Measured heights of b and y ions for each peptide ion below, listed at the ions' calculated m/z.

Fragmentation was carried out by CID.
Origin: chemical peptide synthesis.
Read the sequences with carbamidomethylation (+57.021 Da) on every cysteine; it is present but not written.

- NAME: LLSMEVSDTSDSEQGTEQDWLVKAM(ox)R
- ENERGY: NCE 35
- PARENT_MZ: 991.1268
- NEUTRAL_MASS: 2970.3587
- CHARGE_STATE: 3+
#ProductMz	relative abundance	Annotation
1150.011	999	y20²⁺
1199.545	509	y21²⁺
1373.103	490	y24²⁺
1264.066	290	y22²⁺
1106.495	260	y19²⁺
1048.981	230	y18²⁺
1265.557	160	b12
897.428	120	y15²⁺
1329.587	110	y23²⁺
673.359	70	b6
725.361	70	y12²⁺
954.941	70	y16²⁺
919.518	50	y7
976.466	50	b9
875.418	40	b8
574.291	30	b5
646.327	30	y10²⁺
789.391	30	y13²⁺
998.457	30	y17²⁺
460.263	20	y7²⁺
620.355	20	y5
760.391	20	b7
853.912	20	y14²⁺
1034.545	20	y8
1063.498	20	b10
1178.525	20	b11
314.207	10	b3
521.286	10	y4
696.851	10	y11²⁺
END

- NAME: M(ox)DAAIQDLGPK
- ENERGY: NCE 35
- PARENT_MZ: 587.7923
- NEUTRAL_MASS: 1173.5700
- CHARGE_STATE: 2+
#ProductMz	relative abundance	Annotation
770.441	999	y7
657.357	979	y6
841.478	959	y8
334.107	480	b3
405.144	410	b4
263.070	350	b2
912.515	350	y9
518.228	320	b5
529.298	200	y5
414.271	190	y4
301.187	170	y3
761.313	110	b7
874.398	100	b8
646.286	60	b6
1027.542	50	y10
244.166	40	y2
931.419	40	b9
385.724	20	y7²⁺
456.761	20	y9²⁺
1028.472	20	b10
END

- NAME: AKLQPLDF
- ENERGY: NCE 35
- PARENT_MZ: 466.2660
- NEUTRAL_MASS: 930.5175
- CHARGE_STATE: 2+
#ProductMz	relative abundance	Annotation
491.250	999	y4
441.282	769	b4
766.446	150	b7
651.419	110	b6
281.113	90	y2
166.086	70	y1
732.393	70	y6
200.139	40	b2
619.309	30	y5
313.223	20	b3
383.727	20	b7²⁺
326.213	10	b6²⁺
END

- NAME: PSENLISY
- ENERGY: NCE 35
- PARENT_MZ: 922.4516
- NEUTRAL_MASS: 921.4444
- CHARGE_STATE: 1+
#ProductMz	relative abundance	Annotation
654.346	999	b6
541.262	699	b5
741.378	330	b7
609.324	200	y5
428.178	190	b4
314.135	70	b3
495.281	40	y4
382.197	10	y3
738.367	10	y6
END

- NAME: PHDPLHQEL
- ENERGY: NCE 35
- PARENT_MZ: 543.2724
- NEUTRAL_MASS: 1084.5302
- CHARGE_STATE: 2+
#ProductMz	relative abundance	Annotation
477.725	999	b8²⁺
736.399	659	y6
235.119	589	b2
851.426	420	y7
494.746	390	y8²⁺
350.146	370	b3
697.342	370	b6
413.204	300	b7²⁺
526.262	300	y4
825.400	130	b7
560.283	120	b5
389.203	100	y3
261.145	30	y2
349.174	30	b6²⁺
447.199	30	b4
639.346	20	y5
954.443	20	b8
988.485	20	y8
END

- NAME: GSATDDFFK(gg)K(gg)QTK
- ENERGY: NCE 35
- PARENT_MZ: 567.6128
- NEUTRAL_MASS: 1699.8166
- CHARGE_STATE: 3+
#ProductMz	relative abundance	Annotation
778.889	999	y11²⁺
743.370	410	y10²⁺
692.846	160	y9²⁺
577.819	90	y7²⁺
635.333	70	y8²⁺
430.751	50	y5²⁺
618.357	40	y4
504.285	30	y6²⁺
317.146	20	b4
547.199	20	b6
777.863	20	b12²⁺
248.160	10	y2
376.219	10	y3
END

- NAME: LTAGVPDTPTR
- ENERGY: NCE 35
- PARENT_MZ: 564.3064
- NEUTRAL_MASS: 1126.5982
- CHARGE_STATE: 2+
#ProductMz	relative abundance	Annotation
686.347	999	y6
442.266	390	b5
913.474	80	y9
457.241	50	y9²⁺
842.437	50	y8
474.267	40	y4
343.198	30	b4
215.139	20	b2
373.219	20	y3
785.415	20	y7
END

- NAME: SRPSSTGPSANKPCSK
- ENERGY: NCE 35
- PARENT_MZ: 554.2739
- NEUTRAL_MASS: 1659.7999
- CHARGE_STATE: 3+
#ProductMz	relative abundance	Annotation
673.326	999	b7
491.228	859	y4
523.258	709	y10²⁺
494.748	669	y9²⁺
709.341	500	y14²⁺
733.366	430	y6
804.403	280	y7
515.257	270	b5
616.305	270	b6
394.175	190	y3
660.814	190	y13²⁺
429.209	170	b9²⁺
244.140	150	b2
521.749	150	b11²⁺
385.693	140	b8²⁺
573.782	130	y11²⁺
891.435	130	y8
928.448	130	b10
367.187	120	y6²⁺
402.705	120	y7²⁺
258.132	110	b5²⁺
619.323	100	y5
757.854	100	b15²⁺
464.728	90	b10²⁺
857.411	80	b9
988.488	80	y9
1042.491	80	b11
617.298	70	y12²⁺
234.145	60	y2
246.118	40	y4²⁺
337.167	40	b7²⁺
308.656	30	b6²⁺
1045.510	30	y10
428.225	20	b4
634.323	20	b13²⁺
770.379	20	b8
1170.586	20	b12
787.391	10	y15²⁺
1267.639	10	b13
END

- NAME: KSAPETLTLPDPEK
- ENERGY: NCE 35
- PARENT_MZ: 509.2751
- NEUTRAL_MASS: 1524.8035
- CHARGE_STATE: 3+
#ProductMz	relative abundance	Annotation
585.288	999	y5
471.269	340	b9²⁺
799.420	150	y7
414.727	140	b8²⁺
293.148	110	y5²⁺
698.372	100	y6
400.213	90	y7²⁺
456.755	90	y8²⁺
349.690	80	y6²⁺
690.356	80	b13²⁺
828.446	80	b8
373.208	70	y3
727.398	70	b7
364.203	60	b7²⁺
614.314	60	b6
488.235	40	y4
699.362	40	y13²⁺
941.530	40	b9
577.309	30	b11²⁺
187.108	20	y3²⁺
287.171	20	b3
519.795	10	b10²⁺
571.801	10	y10²⁺
655.846	10	y12²⁺
END

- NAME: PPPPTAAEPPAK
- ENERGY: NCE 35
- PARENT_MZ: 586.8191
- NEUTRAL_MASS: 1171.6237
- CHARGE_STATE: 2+
#ProductMz	relative abundance	Annotation
490.266	999	b5
538.293	529	y11²⁺
412.255	280	y4
761.383	250	b8
978.525	230	y10
441.240	60	y9²⁺
881.473	60	y9
195.113	20	b2
541.298	20	y5
784.420	20	y8
1026.526	20	b11
315.203	10	y3
612.335	10	y6
683.372	10	y7
1075.578	10	y11
END

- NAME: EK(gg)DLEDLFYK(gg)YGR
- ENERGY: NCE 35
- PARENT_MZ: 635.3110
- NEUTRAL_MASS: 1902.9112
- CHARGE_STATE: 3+
#ProductMz	relative abundance	Annotation
800.405	999	y5
395.204	719	y3
400.706	679	y5²⁺
474.240	669	y6²⁺
530.782	470	y7²⁺
947.473	330	y6
244.111	240	b3²⁺
755.365	210	b10²⁺
552.764	190	b8²⁺
588.296	190	y8²⁺
957.452	190	b7
844.368	180	b6
637.342	170	y4
232.140	150	y2
709.359	120	y10²⁺
1104.521	110	b8
600.299	100	b4
865.407	90	b12²⁺
766.873	80	y11²⁺
372.188	70	b2
319.174	60	y4²⁺
479.230	60	b7²⁺
487.215	60	b3
652.817	60	y9²⁺
729.341	60	b5
836.896	40	b11²⁺
887.942	40	y12²⁺
300.653	30	b4²⁺
1267.584	30	b9
1060.557	20	y7
198.106	10	y3²⁺
365.174	10	b5²⁺
1175.584	10	y8
END

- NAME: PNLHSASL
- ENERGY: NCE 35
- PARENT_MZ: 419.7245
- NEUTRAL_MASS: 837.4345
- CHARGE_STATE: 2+
#ProductMz	relative abundance	Annotation
354.177	999	b7²⁺
219.134	568	y2
462.246	509	b4
377.203	470	y4
620.315	450	b6
707.347	313	b7
549.278	196	b5
310.661	157	b6²⁺
514.262	157	y5
627.346	157	y6
132.102	137	y1
212.103	137	b2
371.198	137	y7²⁺
741.389	137	y7
325.187	118	b3
275.143	98	b5²⁺
231.627	78	b4²⁺
290.171	59	y3
314.177	39	y6²⁺
END

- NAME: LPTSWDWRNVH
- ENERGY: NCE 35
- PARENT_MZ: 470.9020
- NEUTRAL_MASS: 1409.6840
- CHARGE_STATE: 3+
#ProductMz	relative abundance	Annotation
356.188	999	y5²⁺
700.330	210	b6
649.307	200	y10²⁺
600.781	190	y9²⁺
211.144	40	b2
506.741	40	y7²⁺
550.257	40	y8²⁺
156.077	20	y1
628.315	20	b10²⁺
END